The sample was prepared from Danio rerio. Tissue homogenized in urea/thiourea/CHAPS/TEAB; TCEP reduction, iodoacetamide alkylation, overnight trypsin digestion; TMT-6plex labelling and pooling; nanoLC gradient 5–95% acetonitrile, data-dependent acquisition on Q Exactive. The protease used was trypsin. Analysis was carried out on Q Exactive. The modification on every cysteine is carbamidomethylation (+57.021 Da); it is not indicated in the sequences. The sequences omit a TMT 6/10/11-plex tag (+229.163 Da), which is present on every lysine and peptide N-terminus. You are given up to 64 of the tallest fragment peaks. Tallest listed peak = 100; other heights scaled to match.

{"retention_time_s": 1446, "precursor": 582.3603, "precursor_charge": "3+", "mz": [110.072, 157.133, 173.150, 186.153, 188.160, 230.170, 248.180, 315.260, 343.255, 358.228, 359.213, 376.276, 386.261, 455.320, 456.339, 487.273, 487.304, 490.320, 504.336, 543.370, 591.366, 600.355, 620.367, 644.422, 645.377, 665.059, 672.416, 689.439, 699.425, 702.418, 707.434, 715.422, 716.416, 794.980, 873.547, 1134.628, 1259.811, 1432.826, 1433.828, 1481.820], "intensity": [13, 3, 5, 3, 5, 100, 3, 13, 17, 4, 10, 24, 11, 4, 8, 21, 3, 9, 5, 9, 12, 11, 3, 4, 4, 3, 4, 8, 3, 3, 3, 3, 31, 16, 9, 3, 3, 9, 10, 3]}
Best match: LLSEKPENK, secure
Modifications: only the fixed ones
Elemental formula: C70[13C]12H140N15[15N]3O22
Precursor mass error: -6.4 ppm
Explained intensity: 54%
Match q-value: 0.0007
Observed mass: 1744.059 Da
Residues the ladder does not order: P6-E7
Fragment ions: y1 at 376.276, y2 at 490.320, y4 at 716.416, y7(2+) at 645.377, b1 at 343.255, b2 at 456.339, b3 at 543.370, b4 at 672.416, a1 at 315.260, a4 at 644.422, cleaved tag at 230.170